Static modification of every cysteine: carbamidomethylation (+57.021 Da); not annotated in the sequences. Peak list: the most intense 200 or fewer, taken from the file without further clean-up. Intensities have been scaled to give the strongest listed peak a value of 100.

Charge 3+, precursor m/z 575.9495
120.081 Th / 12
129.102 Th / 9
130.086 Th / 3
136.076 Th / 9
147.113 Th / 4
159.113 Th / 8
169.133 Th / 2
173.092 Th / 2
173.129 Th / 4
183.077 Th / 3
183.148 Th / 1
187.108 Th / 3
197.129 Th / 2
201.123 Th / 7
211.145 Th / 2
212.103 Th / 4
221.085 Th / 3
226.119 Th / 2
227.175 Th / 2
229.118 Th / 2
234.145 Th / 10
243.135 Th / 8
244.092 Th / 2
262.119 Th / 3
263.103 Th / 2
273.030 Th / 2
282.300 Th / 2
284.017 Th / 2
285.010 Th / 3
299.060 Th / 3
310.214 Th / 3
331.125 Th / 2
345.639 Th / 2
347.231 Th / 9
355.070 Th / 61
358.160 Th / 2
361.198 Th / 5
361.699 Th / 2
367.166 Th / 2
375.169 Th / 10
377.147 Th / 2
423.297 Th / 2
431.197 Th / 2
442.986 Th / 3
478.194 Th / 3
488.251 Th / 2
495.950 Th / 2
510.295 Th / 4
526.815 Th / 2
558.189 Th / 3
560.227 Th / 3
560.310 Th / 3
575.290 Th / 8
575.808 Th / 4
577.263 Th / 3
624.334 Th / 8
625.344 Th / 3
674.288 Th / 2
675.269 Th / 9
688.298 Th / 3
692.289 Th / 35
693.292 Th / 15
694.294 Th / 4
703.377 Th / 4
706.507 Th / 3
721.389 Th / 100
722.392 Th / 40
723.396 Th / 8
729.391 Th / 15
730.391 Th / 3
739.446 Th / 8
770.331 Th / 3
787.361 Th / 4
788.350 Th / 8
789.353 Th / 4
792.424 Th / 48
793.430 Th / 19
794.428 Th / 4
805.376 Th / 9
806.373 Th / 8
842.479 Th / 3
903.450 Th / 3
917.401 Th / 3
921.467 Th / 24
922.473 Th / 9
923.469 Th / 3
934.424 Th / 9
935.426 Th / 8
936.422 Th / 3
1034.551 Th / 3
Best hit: VSENFDIEAPNYLSK
Match probability: 0.99
Next best: n/a
PTMs: none | Chemical formula: C77H116N18O27 | Mass error: +0.5 ppm | Explained intensity: 74% | Backbone bonds with an ion: 10 of 14 | Source protein: GPI alpha-1,4-mannosyltransferase I, stabilizing subunit (PIGX, Q8TBF5) | Protein's organism: Homo sapiens | Observed mass: 1724.827 Da
Peaks accounted for: 120.081 [Imm-F] | 129.102 [y1-18] | 130.086 [y1-17] | 136.076 [Imm-Y] | 147.113 [y1] | 159.113 [a2] | 173.129 [int LS-28] | 187.108 [b2] | 201.123 [int LS] | 212.103 [int PN] | 229.118 [int DI] | 234.145 [y2] | 243.135 [int IE] | 244.092 [int EN] | 262.119 [int NF] | 263.103 [int FD] | 331.125 [int SEN] | 347.231 [y3] | 358.160 [int DIE] | 361.198 [y6^2] | 361.699 [y6^2 iso1] | 375.169 [int PNY] | 377.147 [int NFD] | 478.194 [int SENF] | 488.251 [int PNYL] | 510.295 [y4] | 624.334 [y5] | 675.269 [b6-17] | 692.289 [b6] | 693.292 [b6 iso1] | 694.294 [b6 iso2] | 703.377 [y6-18] | 721.389 [y6] | 722.392 [y6 iso1] | 723.396 [y6 iso2] | 787.361 [b7-18] | 788.350 [b7-17] | 789.353 [b7-17 iso1] | 792.424 [y7] | 793.430 [y7 iso1] | 794.428 [y7 iso2] | 805.376 [b7] | 806.373 [b7 iso1] | 903.450 [y8-18] | 921.467 [y8] | 922.473 [y8 iso1] | 923.469 [y8 iso2] | 934.424 [b8] | 935.426 [b8 iso1] | 936.422 [b8 iso2] | 1034.551 [y9]

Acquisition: The sample was obtained from Homo sapiens. Fragmentation type: HCD.